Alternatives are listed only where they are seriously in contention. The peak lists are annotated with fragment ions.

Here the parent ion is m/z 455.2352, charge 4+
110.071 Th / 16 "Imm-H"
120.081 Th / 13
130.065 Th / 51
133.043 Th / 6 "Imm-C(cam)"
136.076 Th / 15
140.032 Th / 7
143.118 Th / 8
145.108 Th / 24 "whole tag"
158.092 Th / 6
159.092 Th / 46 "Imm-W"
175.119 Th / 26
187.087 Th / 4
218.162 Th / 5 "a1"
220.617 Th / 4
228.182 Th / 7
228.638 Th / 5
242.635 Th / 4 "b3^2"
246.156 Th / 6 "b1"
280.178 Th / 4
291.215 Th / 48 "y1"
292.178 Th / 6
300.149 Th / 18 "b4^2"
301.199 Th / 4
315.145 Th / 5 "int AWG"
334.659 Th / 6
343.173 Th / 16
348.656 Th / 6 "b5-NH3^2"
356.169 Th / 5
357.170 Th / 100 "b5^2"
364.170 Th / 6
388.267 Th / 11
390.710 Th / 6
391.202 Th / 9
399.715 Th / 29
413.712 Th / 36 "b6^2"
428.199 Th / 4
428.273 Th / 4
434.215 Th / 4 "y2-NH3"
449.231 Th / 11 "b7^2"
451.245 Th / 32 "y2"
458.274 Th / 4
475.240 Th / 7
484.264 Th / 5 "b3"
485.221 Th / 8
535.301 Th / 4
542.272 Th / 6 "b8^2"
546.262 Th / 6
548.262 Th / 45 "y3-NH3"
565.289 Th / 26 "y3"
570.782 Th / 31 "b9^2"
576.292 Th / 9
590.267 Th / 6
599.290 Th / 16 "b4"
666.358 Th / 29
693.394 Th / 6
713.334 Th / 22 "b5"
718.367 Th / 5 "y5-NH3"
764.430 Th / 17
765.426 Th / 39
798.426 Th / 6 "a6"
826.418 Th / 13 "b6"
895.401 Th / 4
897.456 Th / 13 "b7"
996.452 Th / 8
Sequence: (+144.10)-TTHDNLAWGLNC(+57.02)K(+144.10) (secure)
Modifications: an iTRAQ 4-plex tag on the N-terminus, carbamidomethylation on C12 and an iTRAQ 4-plex tag on K13; Elemental formula: C73[13C]6H124N22[15N]2O23S; Cleavages seen: 11 of 12; Protein's organism: Mus musculus; Neutral mass: 1816.912 Da

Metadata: The sample derives from Mus musculus. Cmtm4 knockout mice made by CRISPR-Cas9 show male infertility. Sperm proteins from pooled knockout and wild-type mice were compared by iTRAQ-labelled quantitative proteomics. Sample details: material: sperm; itraq mix: Cmtm4 knockout and wild type. Digestion enzyme: trypsin. The mass spectrometer was Q Exactive.